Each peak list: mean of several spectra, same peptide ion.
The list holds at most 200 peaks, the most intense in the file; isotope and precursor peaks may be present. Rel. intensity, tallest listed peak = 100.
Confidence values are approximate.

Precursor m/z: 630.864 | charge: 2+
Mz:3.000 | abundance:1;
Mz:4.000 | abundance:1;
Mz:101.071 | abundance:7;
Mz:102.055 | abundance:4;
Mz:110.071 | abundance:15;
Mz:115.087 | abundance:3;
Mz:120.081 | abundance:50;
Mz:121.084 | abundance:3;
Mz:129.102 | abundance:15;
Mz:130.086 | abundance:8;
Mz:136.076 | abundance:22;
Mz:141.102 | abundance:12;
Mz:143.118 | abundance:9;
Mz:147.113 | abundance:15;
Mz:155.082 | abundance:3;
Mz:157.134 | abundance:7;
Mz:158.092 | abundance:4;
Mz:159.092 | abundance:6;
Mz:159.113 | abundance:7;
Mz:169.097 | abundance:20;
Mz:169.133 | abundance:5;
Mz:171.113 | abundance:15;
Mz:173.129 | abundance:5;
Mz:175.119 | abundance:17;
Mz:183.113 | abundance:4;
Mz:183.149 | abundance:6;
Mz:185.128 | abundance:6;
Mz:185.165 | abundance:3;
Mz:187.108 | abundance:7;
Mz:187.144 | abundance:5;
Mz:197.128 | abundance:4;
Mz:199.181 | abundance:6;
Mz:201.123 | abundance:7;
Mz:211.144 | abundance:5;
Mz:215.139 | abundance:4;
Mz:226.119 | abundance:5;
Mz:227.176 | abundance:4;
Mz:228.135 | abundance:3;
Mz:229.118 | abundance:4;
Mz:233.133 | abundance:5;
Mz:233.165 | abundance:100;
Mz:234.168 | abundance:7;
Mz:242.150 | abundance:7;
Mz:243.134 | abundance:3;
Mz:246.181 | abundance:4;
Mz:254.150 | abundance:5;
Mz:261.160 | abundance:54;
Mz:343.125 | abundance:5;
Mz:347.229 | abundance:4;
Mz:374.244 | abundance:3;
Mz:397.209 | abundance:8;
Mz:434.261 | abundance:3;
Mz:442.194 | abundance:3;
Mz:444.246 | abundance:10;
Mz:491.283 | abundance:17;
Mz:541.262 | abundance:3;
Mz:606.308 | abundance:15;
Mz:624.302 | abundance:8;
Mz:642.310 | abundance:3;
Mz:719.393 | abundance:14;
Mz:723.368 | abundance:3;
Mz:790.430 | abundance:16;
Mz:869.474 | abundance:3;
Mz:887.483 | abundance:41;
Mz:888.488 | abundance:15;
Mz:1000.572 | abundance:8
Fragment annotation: y1 +K 147.113; y2 +V 246.181; y3 +T 347.229; y4 +S 434.261; y5 +G 491.283; y6 +D 606.308; y7 +I 719.393; y8 +A 790.430; y9 +P 887.483; y9²⁺ 444.246; y10 +L 1000.572; b2 +FI 261.160; b3 +L 374.244; y1-H2O 129.102; y1-NH3 130.086; y9-H2O 869.474; a2 233.165; int(PA-CO) 141.102; int(AI-CO) 157.134; int(PA) 169.097; int(TV-CO) 173.129; int(TV-H2O) 183.113; int(LP-CO) 183.149; int(AI) 185.128; int(IL-CO) 199.181; int(TV) 201.123; int(LP) 211.144; int(IL) 227.176; int(ID) 229.118; int(PAID) 397.209; int(PAIDGS) 541.262; Imm-F 120.081; Imm-F 13C 121.084; a2 13C 234.168; y9 13C 888.488
Match: FILPAIDGSTVK
Confidence in the match: confident
Modified residues: none | Elemental formula: C59H97N13O17 | Calculated mass: 1259.7125 Da | Share of listed intensity explained: 72% | Residues the ladder does not order: F1-I2

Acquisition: The specimen is from Escherichia coli. Fragmentation: HCD.